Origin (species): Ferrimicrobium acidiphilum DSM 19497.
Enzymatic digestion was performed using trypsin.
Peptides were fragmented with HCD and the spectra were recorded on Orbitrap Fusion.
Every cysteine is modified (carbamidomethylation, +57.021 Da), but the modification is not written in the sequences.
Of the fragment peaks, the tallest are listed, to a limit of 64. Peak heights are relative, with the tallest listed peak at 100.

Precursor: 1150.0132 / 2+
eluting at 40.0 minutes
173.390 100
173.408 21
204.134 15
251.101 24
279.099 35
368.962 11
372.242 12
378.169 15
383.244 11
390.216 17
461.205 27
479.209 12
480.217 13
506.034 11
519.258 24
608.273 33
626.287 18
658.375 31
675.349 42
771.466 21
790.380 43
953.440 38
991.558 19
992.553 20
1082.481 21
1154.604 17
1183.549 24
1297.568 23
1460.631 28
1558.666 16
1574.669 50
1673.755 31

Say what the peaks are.
y13: 1574.669
y7: 790.380
y6: 675.349
y8: 953.440
b2: 279.099
b5-H2O: 608.273
y14: 1673.755
y12: 1460.631
b4-H2O: 461.205
y4: 519.258
a2: 251.101
y10: 1183.549
y11: 1297.568
y9: 1082.481
b5: 626.287
y3: 390.216
b3: 378.169
y2: 204.134
b4: 479.209

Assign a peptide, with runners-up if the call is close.
1. DYVTFVNYNTEYN[Deamidated]GVEWGK, 99%